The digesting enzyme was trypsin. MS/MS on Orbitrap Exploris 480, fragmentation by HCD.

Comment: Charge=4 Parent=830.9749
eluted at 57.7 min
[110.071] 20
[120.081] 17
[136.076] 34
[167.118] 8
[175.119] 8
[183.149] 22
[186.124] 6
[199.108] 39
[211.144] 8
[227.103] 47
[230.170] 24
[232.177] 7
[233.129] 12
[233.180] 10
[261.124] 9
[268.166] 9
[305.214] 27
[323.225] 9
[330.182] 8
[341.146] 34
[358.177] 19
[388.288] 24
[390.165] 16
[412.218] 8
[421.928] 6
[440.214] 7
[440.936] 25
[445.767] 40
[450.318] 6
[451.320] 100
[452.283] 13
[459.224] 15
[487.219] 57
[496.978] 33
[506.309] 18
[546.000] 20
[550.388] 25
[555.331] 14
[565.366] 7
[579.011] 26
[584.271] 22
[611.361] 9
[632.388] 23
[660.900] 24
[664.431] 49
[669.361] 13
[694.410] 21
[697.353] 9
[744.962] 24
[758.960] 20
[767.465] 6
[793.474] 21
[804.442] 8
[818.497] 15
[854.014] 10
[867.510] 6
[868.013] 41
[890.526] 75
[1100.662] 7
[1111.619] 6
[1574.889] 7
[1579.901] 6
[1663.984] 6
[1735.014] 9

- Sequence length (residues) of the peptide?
  It has 21 residues.

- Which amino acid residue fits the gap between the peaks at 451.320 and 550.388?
  The gap equals 99.068 and corresponds to valine (V), which has a residue mass of 99.068.

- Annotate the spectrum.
  451.320 = y1 +K(+304.21), 550.388 = y2 +V, 664.431 = y3 +N, 793.474 = y4 +E, 890.526 = y5 +P, 445.767 = y5²⁺, 1100.662 = y7 +PL, 452.283 = b1 +(+304.21)-F, 565.366 = b2 +L, 694.410 = b3 +E, 632.388 = b5²⁺ +HK(+304.21), 421.928 = b5³⁺, 660.900 = b6²⁺ +G, 440.936 = b6³⁺, 758.960 = b8²⁺ +PV, 506.309 = b8³⁺, 1663.984 = b9 +F, 555.331 = b9³⁺, 1735.014 = b10 +A, 868.013 = b10²⁺, 579.011 = b10³⁺, 611.361 = b11³⁺ +P, 183.149 = int PL-CO, 199.108 = int EP-CO, 211.144 = int PL, 227.103 = int EP, 233.129 = int PY-CO, 261.124 = int PY, 341.146 = int PEN, 358.177 = int PPY, 390.165 = int PYE, 440.214 = int PENV, 487.219 = int PPYE, 584.271 = int PPYEP, 697.353 = int PPYEPL, 110.071 = imm(H), 120.081 = imm(F), 136.076 = imm(Y), 305.214 = tag ion

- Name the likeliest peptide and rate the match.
  (+304.21)-FLEHK(+304.21)GPVFAPPYEPLPENVK(+304.21) (prob. 99%)